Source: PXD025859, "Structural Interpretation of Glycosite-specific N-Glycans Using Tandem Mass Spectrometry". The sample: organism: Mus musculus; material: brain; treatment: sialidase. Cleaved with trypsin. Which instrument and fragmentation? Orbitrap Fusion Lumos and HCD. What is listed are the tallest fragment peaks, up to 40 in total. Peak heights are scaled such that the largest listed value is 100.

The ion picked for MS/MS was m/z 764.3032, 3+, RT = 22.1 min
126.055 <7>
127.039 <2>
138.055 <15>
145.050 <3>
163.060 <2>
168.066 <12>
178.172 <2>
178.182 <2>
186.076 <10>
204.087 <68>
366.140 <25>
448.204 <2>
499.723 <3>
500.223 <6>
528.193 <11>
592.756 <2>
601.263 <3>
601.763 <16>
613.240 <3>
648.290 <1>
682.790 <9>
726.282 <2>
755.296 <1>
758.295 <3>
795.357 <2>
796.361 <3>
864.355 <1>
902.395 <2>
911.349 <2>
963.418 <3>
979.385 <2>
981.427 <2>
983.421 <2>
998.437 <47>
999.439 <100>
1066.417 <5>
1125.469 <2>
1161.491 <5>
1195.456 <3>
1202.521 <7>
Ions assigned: 448.204 = y4; 613.240 = b11^2; 648.290 = y6; 755.296 = y14^2; 758.295 = p-H2O^3; 864.355 = y8; 911.349 = b8; 979.385 = y9; 1066.417 = y10; 1195.456 = y11
Best candidate: HQ(+0.98)SEQGNQ(+0.98)GQESDSEAEGEDK
How sure: 25%
Could also be: HQSEQ(+0.98)GNQ(+0.98)GQESDSEAEGEDK - 25%; HQSEQGN(+0.98)Q(+0.98)GQESDSEAEGEDK - 15%; HQ(+0.98)SEQ(+0.98)GNQGQESDSEAEGEDK - 5%
Measured neutral mass: 2289.888 Da